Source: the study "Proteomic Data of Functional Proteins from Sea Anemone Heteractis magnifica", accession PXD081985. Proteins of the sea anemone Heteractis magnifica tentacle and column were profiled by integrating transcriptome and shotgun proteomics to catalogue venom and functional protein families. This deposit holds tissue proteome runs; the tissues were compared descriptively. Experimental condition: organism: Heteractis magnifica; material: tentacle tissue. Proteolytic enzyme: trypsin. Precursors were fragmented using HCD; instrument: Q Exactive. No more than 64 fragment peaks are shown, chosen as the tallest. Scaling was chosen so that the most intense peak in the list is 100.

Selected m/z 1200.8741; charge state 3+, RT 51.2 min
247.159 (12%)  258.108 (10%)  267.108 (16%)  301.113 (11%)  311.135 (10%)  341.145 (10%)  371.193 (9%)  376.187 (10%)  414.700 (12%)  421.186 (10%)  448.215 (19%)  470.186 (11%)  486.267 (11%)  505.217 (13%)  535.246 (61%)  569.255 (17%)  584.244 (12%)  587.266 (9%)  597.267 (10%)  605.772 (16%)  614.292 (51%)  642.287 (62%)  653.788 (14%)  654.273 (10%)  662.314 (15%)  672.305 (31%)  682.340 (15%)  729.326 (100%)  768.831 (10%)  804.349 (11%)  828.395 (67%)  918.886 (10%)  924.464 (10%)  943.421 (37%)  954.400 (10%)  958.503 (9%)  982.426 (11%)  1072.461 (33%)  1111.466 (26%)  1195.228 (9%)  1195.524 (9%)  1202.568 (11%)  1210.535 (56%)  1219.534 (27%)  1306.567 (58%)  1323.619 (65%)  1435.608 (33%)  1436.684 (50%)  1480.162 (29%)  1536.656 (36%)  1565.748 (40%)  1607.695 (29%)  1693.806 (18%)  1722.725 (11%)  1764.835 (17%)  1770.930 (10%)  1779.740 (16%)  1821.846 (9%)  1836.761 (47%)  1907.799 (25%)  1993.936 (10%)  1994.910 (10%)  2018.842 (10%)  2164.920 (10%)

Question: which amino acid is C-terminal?
Arginine, R.

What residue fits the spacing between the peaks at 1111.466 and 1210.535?
The distance between the peaks is 99.069, which fits the residue mass of valine (V), 99.068.

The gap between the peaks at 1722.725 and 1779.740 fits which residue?
Spacing 57.015 -> glycine (G), residue mass 57.021.

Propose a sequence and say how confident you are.
FLDEHPGGEEVLLEQAGGDATESFEDVGHSSDAR
ID confidence: 0.99

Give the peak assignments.
int EQ at 258.108 | int EH at 267.108 | int AGGD at 301.113 | int PGGE at 341.145 | int LEQ at 371.193 | b3 at 376.187 | y8²⁺ at 414.700 | int EHPG at 421.186 | y4 at 448.215 | int PGGEE at 470.186 | y5 at 535.246 | int PGGEEV at 569.255 | b11²⁺ at 605.772 | a5 at 614.292 | b5 at 642.287 | y12²⁺ at 653.788 | b12²⁺ at 662.314 | y6 at 672.305 | y7 at 729.326 | y14²⁺ at 768.831 | y15²⁺ at 804.349 | y8 at 828.395 | y18²⁺ at 918.886 | y9 at 943.421 | y19²⁺ at 954.400 | b9 at 982.426 | y10 at 1072.461 | b10 at 1111.466 | b11 at 1210.535 | y11 at 1219.534 | y12 at 1306.567 | b12 at 1323.619 | y13 at 1435.608 | y29²⁺ at 1480.162 | y14 at 1536.656 | b14 at 1565.748 | y15 at 1607.695 | b15 at 1693.806 | y16 at 1722.725 | b16 at 1764.835 | y17 at 1779.740 | y18 at 1836.761 | y19 at 1907.799 | y20-NH3 at 2018.842